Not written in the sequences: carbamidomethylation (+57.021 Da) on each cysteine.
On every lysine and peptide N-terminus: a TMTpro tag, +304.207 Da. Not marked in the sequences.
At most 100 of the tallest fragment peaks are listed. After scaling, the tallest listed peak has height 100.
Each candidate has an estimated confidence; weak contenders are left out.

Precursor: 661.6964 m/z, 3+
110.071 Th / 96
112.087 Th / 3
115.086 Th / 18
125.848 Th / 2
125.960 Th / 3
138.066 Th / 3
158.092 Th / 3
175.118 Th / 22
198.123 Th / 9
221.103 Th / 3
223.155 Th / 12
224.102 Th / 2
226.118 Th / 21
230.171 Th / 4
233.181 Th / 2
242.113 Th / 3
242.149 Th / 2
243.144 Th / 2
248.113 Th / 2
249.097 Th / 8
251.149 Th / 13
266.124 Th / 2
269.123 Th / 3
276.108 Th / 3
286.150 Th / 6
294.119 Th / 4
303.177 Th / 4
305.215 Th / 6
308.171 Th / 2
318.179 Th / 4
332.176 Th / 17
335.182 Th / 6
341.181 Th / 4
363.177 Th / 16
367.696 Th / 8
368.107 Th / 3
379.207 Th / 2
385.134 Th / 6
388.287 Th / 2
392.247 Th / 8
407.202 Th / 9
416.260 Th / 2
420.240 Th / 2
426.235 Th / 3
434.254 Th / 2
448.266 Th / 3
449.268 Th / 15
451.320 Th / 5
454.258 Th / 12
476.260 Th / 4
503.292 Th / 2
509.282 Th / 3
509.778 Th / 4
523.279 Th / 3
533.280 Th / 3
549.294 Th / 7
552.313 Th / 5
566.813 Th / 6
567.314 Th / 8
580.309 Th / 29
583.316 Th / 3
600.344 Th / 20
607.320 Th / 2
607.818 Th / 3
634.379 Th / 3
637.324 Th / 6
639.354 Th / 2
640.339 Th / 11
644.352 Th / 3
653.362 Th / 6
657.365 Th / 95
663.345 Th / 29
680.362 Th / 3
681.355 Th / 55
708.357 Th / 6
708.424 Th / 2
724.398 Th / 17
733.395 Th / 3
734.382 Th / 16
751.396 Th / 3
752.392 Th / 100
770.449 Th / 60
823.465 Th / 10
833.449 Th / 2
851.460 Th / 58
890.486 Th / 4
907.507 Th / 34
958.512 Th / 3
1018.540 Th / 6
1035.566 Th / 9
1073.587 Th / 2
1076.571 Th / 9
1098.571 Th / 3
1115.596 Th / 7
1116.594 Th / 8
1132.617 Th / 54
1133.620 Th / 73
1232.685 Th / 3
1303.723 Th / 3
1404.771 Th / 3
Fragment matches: 175.118: y1 +R, 303.177: y2 +Q, 416.260: y3 +L, 503.292: y4 +S, 600.344: y5 +P, 657.365: y6 +G, 770.449: y7 +L, 907.507: y8 +H, 454.258: y8 2+, 1035.566: y9 +Q, 1132.617: y10 +P, 566.813: y10 2+, 392.247: b1 +S, 449.268: b2 +G, 580.309: b3 +M, 681.355: b4 +T, 752.392: b5 +A, 851.460: b6 +V, 1076.571: b8 +PQ, 607.320: b9 2+ +H, 158.092: y1-NH3, 286.150: y2-NH3, 243.144: y4-H2O 2+, 583.316: y5-NH3, 639.354: y6-H2O, 640.339: y6-NH3, 890.486: y8-NH3, 1018.540: y9-NH3, 509.282: y9-H2O 2+, 509.778: y9-NH3 2+, 1115.596: y10-NH3, 663.345: b4-H2O, 734.382: b5-H2O, 833.449: b6-H2O, 552.313: a3, 653.362: a4, 724.398: a5, 823.465: a6, 198.123: int(PQ-CO), 223.155: int(HL-CO), 224.102: int(GPS-H2O), 226.118: int(PQ), 242.113: int(GPS), 242.149: int(LQ), 251.149: int(HL), 266.124: int(QH), 308.171: int(HLG), 363.177: int(PQH), 379.207: int(QHL), 426.235: int(PSLQ), 476.260: int(PQHL), 533.280: int(PQHLG), 110.071: H immonium, 112.087: R-NH3 immonium, 305.215: intact tag, 567.314: y10 2+ isotope, 607.818: b9 2+ isotope, 1116.594: y10-NH3 isotope, 1133.620: y10 isotope
First choice: SGMTAVPQHLGPSLQR (99%)
PTMs: only the fixed ones
Chemical formula: C79[13C]7H144N24[15N]2O25S
Error: -0.9 ppm
Share of listed intensity explained: 85%
Bond coverage: 15 of 15
Protein's organism: Homo sapiens
Measured neutral mass: 1982.067 Da

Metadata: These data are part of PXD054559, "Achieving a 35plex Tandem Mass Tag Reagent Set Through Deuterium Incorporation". The origin of the sample is Homo sapiens. Experimental condition: material: cells. Peptides were generated by digestion with trypsin. Method used for fragmentation: HCD.